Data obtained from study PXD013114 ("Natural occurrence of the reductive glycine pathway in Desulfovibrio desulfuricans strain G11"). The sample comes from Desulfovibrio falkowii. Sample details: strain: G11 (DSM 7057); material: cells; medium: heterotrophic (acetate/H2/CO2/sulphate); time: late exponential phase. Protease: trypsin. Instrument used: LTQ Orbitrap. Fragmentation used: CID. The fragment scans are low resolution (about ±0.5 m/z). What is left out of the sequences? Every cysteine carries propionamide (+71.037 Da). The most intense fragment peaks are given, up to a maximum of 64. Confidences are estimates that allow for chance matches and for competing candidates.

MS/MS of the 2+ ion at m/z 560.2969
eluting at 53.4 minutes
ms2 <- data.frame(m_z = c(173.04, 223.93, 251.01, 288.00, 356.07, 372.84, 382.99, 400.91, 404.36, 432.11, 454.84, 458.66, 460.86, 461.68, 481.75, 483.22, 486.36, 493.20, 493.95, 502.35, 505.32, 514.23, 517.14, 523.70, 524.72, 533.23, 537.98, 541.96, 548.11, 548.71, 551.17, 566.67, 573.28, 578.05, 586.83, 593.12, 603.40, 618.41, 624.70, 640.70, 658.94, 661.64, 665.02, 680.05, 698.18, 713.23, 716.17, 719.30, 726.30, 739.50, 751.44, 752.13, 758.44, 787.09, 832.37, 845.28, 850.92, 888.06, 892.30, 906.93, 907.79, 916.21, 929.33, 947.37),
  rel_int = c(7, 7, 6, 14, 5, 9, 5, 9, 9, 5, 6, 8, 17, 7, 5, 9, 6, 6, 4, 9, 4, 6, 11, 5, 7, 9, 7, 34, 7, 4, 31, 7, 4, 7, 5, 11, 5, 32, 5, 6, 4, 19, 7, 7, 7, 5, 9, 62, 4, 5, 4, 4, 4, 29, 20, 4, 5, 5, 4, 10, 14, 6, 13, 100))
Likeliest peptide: TADLTTLAEGK
Assignment confidence: high
Could also be: nothing close
PTMs: none | Monoisotopic mass: 1118.5819 Da | Mass error: -2.4 ppm | Matched intensity: 52% | Bond coverage: 8 of 10 | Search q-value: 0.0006 | Taxon: Desulfovibrio falkowii | Neutral mass: 1118.579 Da
Matched peaks:
m/z 404.36: y4
m/z 517.14: y5
m/z 618.41: y6
m/z 719.30: y7
m/z 832.37: y8
m/z 947.37: y9
m/z 173.04: b2
m/z 288.00: b3
m/z 400.91: b4
m/z 502.35: b5
m/z 716.17: b7
m/z 787.09: b8
m/z 916.21: b9
m/z 929.33: y9-18
m/z 382.99: b4-18
m/z 698.18: b7-18
m/z 551.17: precursor-18^2